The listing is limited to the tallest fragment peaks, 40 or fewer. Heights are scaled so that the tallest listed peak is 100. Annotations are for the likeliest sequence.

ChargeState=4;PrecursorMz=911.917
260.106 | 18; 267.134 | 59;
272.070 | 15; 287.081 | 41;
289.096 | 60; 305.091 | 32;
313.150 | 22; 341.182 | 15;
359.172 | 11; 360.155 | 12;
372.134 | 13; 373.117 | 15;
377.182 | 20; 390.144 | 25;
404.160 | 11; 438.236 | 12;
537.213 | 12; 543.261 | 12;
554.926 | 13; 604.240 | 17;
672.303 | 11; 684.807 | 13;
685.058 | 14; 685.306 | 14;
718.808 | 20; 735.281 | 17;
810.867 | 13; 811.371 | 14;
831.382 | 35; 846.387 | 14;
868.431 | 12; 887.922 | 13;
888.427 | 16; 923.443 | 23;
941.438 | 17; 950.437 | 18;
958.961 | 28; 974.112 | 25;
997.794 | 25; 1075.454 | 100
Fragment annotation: 267.134 -> y(2) +TF, 305.091 -> b(3) +GSC(+57.02), 404.160 -> b(4) +V, 604.240 -> b(6) +EA, 735.281 -> b(7) +M, 1075.454 -> b(10) +KPD, 950.437 -> b(26) 3+, 974.112 -> b(27) 3+ +A, 997.794 -> b(28) 3+ +A, 377.182 -> y(3)-H2O, 537.213 -> y(4)-H2O, 287.081 -> b(3)-H2O, 260.106 -> internal-C(+57.02)V, 289.096 -> internal-C(+57.02)Q, 341.182 -> internal-KPD, 372.134 -> internal-C(+57.02)QT-H2O, 390.144 -> internal-C(+57.02)QT, 438.236 -> internal-KPDP
Call: GSC(+57.02)VEAMKPDPKPDGLSEHYDVHADIAAVC(+57.02)QTF [very likely]
Modifications: carbamidomethylation on C3 and carbamidomethylation on C30 | Elemental formula: C156H238N42O53S3 | Theoretical neutral mass: 3643.6382 Da | Matched intensity: 59% | Backbone bonds with an ion: 9 of 32 | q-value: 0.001 | Peptide ends: one end was not made by the enzyme | Residues whose order the peaks leave open: G1-C3, E5-A6, K8-D10, P11-I26, V29-Q31, T32-F33

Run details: Conditions of this sample: organism: Vibrio anguillarum. Proteins were digested with trypsin. Tandem mass spectra were obtained on Q Exactive by means of HCD fragmentation.